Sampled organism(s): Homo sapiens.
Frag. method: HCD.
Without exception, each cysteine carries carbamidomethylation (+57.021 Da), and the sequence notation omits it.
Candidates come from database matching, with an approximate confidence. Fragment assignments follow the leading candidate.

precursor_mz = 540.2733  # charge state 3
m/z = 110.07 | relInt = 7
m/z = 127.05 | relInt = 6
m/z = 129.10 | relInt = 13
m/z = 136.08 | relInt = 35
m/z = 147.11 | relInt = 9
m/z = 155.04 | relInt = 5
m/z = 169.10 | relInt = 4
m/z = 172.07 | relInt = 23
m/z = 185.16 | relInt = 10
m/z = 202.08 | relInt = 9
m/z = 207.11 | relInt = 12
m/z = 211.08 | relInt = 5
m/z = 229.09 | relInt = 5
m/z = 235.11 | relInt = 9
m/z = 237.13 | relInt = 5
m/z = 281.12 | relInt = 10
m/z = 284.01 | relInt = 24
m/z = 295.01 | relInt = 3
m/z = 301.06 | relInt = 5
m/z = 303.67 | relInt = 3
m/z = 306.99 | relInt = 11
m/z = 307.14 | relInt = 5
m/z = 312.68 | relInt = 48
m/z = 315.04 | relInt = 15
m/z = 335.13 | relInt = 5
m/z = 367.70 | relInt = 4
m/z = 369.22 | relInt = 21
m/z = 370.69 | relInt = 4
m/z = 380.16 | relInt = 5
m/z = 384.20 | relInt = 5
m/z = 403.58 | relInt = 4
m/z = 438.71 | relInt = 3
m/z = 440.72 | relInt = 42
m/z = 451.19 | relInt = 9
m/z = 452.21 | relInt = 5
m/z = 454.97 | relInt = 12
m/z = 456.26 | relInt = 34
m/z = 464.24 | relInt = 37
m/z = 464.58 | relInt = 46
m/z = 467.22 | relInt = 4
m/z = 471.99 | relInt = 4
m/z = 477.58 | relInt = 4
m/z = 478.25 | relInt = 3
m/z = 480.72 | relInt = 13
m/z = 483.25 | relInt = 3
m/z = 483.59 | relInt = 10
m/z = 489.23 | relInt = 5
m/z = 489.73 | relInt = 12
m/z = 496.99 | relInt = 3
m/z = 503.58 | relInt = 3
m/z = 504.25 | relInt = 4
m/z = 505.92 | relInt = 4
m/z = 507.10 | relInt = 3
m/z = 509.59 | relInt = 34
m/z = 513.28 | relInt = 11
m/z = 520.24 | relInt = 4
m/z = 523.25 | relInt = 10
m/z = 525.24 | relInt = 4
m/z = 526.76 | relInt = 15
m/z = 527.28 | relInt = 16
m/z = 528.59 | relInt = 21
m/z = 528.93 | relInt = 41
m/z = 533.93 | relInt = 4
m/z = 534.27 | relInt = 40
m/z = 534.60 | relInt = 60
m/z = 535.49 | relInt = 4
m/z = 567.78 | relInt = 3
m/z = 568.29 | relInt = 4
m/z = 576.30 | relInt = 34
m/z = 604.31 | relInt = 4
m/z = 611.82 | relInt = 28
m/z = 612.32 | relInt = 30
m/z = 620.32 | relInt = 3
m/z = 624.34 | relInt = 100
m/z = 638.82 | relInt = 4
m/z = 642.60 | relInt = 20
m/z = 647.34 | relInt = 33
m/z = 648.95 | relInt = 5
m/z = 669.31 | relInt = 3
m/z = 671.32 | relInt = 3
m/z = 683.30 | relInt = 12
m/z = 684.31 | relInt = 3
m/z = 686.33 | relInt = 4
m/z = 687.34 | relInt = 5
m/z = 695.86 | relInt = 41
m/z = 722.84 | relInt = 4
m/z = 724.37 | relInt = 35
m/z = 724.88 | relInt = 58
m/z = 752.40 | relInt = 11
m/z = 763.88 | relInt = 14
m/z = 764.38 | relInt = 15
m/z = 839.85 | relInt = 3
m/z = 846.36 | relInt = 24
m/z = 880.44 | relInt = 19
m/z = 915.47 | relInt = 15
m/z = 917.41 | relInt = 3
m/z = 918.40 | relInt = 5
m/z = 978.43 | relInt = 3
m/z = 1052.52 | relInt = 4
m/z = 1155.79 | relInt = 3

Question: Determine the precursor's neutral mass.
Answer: Neutral mass = 3 × (m/z − 1.00728) = 1617.798 Da.

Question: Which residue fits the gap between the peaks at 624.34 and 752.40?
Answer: Here the gap is 128.06, a match for glutamine (Q) with its residue mass of 128.06.

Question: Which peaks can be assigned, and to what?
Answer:
624.34: y6
534.60: parent-NH3+++
724.88: y14++ isotope
312.68: y6++
464.58: y13+++ isotope
695.86: y13++
534.27: parent-H2O+++
464.24: y13+++
724.37: y14++
136.08: immonium Y
576.30: y10++
456.26: y4
647.34: y12++
612.32: y11++ isotope
611.82: y11++
172.07: b2
369.22: y3
915.47: y8
526.76: y9++
752.40: y7
451.19: b6-NH3
110.07: immonium H
155.04: b2-NH3
211.08: b3-H2O
237.13: int(VH)
229.09: b3
489.23: b10-H2O++
380.16: b5-NH3
169.10: int(PA)
568.29: y10-NH3++ isotope
367.70: y7-H2O++
1052.52: y9
638.82: y12-NH3++
567.78: y10-NH3++
303.67: y6-H2O++
483.25: y14+++

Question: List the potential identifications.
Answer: GNGPAAVHYQPASPPR, firm, 99%